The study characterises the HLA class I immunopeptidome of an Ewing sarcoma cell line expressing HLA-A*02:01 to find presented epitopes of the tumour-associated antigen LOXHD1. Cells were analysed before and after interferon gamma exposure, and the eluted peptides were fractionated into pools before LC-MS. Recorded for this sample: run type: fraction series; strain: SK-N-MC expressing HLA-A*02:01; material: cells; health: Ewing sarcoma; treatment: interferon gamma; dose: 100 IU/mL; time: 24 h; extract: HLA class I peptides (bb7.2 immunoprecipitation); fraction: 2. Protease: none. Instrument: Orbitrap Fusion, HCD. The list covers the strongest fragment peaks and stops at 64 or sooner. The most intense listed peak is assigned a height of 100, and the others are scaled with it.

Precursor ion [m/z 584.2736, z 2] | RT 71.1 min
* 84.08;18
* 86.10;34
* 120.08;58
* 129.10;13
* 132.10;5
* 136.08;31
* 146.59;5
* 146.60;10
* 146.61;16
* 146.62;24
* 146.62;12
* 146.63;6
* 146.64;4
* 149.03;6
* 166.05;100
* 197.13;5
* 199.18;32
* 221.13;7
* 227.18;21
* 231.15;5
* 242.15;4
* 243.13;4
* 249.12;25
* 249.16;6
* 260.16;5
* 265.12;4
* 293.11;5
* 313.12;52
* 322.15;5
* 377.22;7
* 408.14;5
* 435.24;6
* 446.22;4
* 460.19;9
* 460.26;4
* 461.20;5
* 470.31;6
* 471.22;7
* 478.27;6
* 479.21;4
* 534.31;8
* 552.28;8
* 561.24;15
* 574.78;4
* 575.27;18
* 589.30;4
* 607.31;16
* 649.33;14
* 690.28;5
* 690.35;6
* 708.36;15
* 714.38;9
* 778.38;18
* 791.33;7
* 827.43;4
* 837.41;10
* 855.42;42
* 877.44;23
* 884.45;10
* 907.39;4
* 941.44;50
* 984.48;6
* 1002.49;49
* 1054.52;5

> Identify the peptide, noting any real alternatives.
KTFTETFFM[Oxidation]
Reliability: almost certain, 99%
Lower-ranked matches: none in contention

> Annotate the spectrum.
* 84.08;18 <immonium K-NH3>
* 86.10;34 <?>
* 120.08;58 <immonium F>
* 129.10;13 <?>
* 132.10;5 <?>
* 136.08;31 <?>
* 146.59;5 <?>
* 146.60;10 <?>
* 146.61;16 <?>
* 146.62;24 <?>
* 146.62;12 <?>
* 146.63;6 <?>
* 146.64;4 <?>
* 149.03;6 <?>
* 166.05;100 <y(1)>
* 197.13;5 <?>
* 199.18;32 <?>
* 221.13;7 <?>
* 227.18;21 <?>
* 231.15;5 <?>
* 242.15;4 <?>
* 243.13;4 <?>
* 249.12;25 <y(2)-CH4SO>
* 249.16;6 <?>
* 260.16;5 <?>
* 265.12;4 <?>
* 293.11;5 <?>
* 313.12;52 <y(2)>
* 322.15;5 <?>
* 377.22;7 <b(3)>
* 408.14;5 <?>
* 435.24;6 <?>
* 446.22;4 <?>
* 460.19;9 <y(3)>
* 460.26;4 <b(4)-H2O>
* 461.20;5 <?>
* 470.31;6 <?>
* 471.22;7 <?>
* 478.27;6 <b(4)>
* 479.21;4 <internal TFTE>
* 534.31;8 <?>
* 552.28;8 <parent-CH4SO++>
* 561.24;15 <y(4)>
* 574.78;4 <?>
* 575.27;18 <parent-H2O++>
* 589.30;4 <b(5)-H2O>
* 607.31;16 <b(5)>
* 649.33;14 <?>
* 690.28;5 <y(5)>
* 690.35;6 <b(6)-H2O>
* 708.36;15 <b(6)>
* 714.38;9 <?>
* 778.38;18 <?>
* 791.33;7 <y(6)>
* 827.43;4 <a(7)>
* 837.41;10 <b(7)-H2O>
* 855.42;42 <b(7)>
* 877.44;23 <?>
* 884.45;10 <?>
* 907.39;4 <?>
* 941.44;50 <?>
* 984.48;6 <b(8)-H2O>
* 1002.49;49 <b(8)>
* 1054.52;5 <?>

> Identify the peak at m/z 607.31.
Identity of m/z 607.31: b(5) - the first 5 residues (KTFTE), charge 1+.

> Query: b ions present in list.
b3, b4, b5, b6, b7 and b8.

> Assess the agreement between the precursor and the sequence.
Against the calculated m/z of 584.2732, the error is +0.7 ppm.

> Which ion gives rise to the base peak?
m/z 166.05, ion y(1), the last residue (M), charge 1+.